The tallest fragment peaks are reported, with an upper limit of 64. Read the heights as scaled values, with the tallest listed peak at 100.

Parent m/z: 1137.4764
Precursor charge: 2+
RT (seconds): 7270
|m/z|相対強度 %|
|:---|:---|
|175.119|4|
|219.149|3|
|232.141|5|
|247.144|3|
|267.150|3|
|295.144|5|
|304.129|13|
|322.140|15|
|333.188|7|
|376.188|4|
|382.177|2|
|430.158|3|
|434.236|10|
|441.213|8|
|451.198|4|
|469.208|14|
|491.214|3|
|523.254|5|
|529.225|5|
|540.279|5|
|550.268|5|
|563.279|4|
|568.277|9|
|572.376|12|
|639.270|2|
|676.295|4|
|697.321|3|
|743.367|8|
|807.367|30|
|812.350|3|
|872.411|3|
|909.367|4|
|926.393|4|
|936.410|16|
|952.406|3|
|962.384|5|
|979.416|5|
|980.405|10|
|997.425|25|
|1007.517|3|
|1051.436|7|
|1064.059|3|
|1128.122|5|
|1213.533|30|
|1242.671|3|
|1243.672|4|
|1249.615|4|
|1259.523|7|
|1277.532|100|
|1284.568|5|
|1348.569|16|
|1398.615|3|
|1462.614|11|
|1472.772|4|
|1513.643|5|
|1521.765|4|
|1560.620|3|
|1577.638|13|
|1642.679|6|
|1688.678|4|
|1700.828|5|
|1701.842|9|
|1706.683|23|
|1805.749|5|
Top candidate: SSFFVEDNAPEDEPM[+15.9949]ETTGR
Probability correct: 99%
Other contenders: none close
Formula: C95H140N24O39S | Backbone bonds with an ion: 15 of 19 | Protein match: Nuclear pore complex protein Nup98-Nup96 (Nup98-96, Q9VCH5) | Organism: Drosophila melanogaster | Observed mass: 2272.938 Da
Ions assigned: 175.119 (y1) | 219.149 (int(FV-CO)) | 232.141 (y2) | 247.144 (int(FV)) | 267.150 (int(FF-CO)) | 295.144 (int(FF)) | 304.129 (b3-H2O) | 322.140 (b3) | 333.188 (y3) | 376.188 (int(FVE)) | 382.177 (int(SFF)) | 430.158 (int(EDNA)) | 434.236 (y4) | 441.213 (a4) | 451.198 (b4-H2O) | 469.208 (b4) | 491.214 (int(FVED)) | 523.254 (int(FFVE)) | 540.279 (a5) | 550.268 (b5-H2O) | 563.279 (y5) | 568.277 (b5) | 639.270 (y11++) | 697.321 (b6) | 743.367 (y7-CH4SO) | 807.367 (y7) | 812.350 (b7) | 872.411 (y8-CH4SO) | 909.367 (b8-NH3) | 926.393 (b8) | 936.410 (y8) | 979.416 (b9-H2O) | 980.405 (b9-NH3) | 997.425 (b9) | 1051.436 (y9) | 1213.533 (y11-CH4SO) | 1259.523 (y11-H2O) | 1277.532 (y11) | 1284.568 (y12-CH4SO) | 1348.569 (y12) | 1398.615 (y13-CH4SO) | 1462.614 (y13) | 1513.643 (y14-CH4SO) | 1560.620 (y14-NH3) | 1577.638 (y14) | 1642.679 (y15-CH4SO) | 1688.678 (y15-H2O) | 1706.683 (y15) | 1805.749 (y16)

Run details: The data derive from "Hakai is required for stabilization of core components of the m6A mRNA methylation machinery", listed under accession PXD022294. Sample: Drosophila melanogaster. The sample: strain: S2R+; material: cells; genotype: control knockdown (lacZ dsRNA). Proteins were cut into peptides with trypsin. Instrument: Q Exactive Plus (fragmentation by HCD).